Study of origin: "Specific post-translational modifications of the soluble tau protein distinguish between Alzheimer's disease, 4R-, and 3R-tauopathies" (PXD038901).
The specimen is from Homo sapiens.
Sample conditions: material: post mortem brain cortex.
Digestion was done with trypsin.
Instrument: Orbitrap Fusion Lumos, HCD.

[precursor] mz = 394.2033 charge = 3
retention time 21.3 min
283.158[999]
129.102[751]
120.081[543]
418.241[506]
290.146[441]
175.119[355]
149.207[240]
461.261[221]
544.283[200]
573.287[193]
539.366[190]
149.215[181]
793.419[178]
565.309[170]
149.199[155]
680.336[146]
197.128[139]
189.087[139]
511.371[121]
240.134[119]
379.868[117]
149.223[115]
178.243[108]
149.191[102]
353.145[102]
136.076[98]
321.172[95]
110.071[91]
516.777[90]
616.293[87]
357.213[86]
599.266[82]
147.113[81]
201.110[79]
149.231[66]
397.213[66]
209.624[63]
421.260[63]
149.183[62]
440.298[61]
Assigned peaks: y4++ (283.158), F immonium (120.081), y3 (418.241), y2 (290.146), y1 (175.119), y7++ (461.261), y6 (793.419), y4 (565.309), y5 (680.336), y8-H2O++ (516.777), b5 (616.293), internal KLD (357.213), b5-NH3 (599.266), y3-NH3++ (201.110), y6++ (397.213), y3++ (209.624)
Ranked matches:
* [Carbamyl]-SEKLDFKDR: 0.85
Molecular formula: C50H81N15O18 | Calculated mass: 1179.5884 Da | Bond coverage: 7 of 8 | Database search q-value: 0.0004 | Protein match: Microtubule-associated protein tau (MAPT, P10636) | Residues: 658-666 | Neutral mass: 1179.588 Da | Order taken from the database: S1-E2